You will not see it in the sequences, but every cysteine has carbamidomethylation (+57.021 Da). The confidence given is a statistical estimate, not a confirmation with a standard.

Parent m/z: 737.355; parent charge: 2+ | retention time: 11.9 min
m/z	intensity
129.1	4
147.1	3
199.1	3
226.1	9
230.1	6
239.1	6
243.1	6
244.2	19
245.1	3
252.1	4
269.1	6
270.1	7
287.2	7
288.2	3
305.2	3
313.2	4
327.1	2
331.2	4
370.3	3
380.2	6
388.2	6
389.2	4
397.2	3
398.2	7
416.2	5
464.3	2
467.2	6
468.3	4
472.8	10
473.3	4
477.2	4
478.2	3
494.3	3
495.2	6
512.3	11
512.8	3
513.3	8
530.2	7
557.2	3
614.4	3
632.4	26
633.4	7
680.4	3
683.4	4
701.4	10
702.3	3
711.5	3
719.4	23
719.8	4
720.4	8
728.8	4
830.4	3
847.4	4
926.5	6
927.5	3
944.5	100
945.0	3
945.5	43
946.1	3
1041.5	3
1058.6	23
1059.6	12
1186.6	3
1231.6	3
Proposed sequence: EGTQNPQSPFGSPK
ID confidence: almost certain
Modifications: none | Theoretical neutral mass: 1472.6896 Da | Explained intensity: 62% | Source protein: Uncharacterized protein (Nmar_0417, A9A5B4) | Protein positions: 47-60 | Precursor neutral mass: 1472.695 Da | Residues the ladder does not order: E1-T3, P9-G11
What each peak is:
129.1	4	y1-H2O
147.1	3	y1
199.1	3	?
226.1	9	y2-H2O
230.1	6	?
239.1	6	?
243.1	6	?
244.2	19	y2
245.1	3	?
252.1	4	?
269.1	6	?
270.1	7	b3-H2O
287.2	7	?
288.2	3	b3
305.2	3	?
313.2	4	y3-H2O
327.1	2	?
331.2	4	y3
370.3	3	y4-H2O
380.2	6	?
388.2	6	?
389.2	4	?
397.2	3	?
398.2	7	b4-H2O
416.2	5	b4
464.3	2	?
467.2	6	?
468.3	4	?
472.8	10	y9 2+
473.3	4	?
477.2	4	?
478.2	3	?
494.3	3	?
495.2	6	?
512.3	11	b5-H2O
512.8	3	?
513.3	8	?
530.2	7	b5
557.2	3	?
614.4	3	y6-H2O
632.4	26	y6
633.4	7	y6 isotope
680.4	3	?
683.4	4	?
701.4	10	y7-H2O
702.3	3	?
711.5	3	?
719.4	23	y7
719.8	4	?
720.4	8	?
728.8	4	?
830.4	3	y8-NH3
847.4	4	y8
926.5	6	y9-H2O
927.5	3	?
944.5	100	y9
945.0	3	?
945.5	43	?
946.1	3	?
1041.5	3	y10-NH3
1058.6	23	y10
1059.6	12	y10 isotope
1186.6	3	y11
1231.6	3	?

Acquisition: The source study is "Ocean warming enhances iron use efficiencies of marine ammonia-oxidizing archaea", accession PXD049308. organism=Nitrosopumilus maritimus SCM1. enzyme=trypsin. Instrument used: Orbitrap Fusion. Expect fragment mass errors of up to 0.5 m/z.